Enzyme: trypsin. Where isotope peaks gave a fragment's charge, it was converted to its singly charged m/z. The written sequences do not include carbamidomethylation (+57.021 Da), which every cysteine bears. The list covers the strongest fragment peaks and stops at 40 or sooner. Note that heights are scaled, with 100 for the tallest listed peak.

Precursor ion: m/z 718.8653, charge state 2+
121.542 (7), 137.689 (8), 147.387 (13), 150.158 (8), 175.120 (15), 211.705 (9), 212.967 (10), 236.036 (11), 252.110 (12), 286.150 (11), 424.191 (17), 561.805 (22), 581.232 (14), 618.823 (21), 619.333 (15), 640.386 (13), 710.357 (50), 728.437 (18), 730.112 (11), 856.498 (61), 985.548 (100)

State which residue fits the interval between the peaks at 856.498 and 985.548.
A difference of 129.050 is observed; it matches glutamate (E), residue mass 129.043.

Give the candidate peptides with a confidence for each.
- AENHEQAQLLQR (prob. 0.99)

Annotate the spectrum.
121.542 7 unknown
137.689 8 unknown
147.387 13 unknown
150.158 8 unknown
175.120 15 y1
211.705 9 unknown
212.967 10 unknown
236.036 11 unknown
252.110 12 NH internal
286.150 11 y2-NH3
424.191 17 unknown
561.805 22 y9^2+
581.232 14 b5
618.823 21 y10^2+
619.333 15 unknown
640.386 13 y5-NH3
710.357 50 p-NH3^2+
728.437 18 y6
730.112 11 unknown
856.498 61 y7
985.548 100 y8

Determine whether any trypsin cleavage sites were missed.
Missed sites: 0.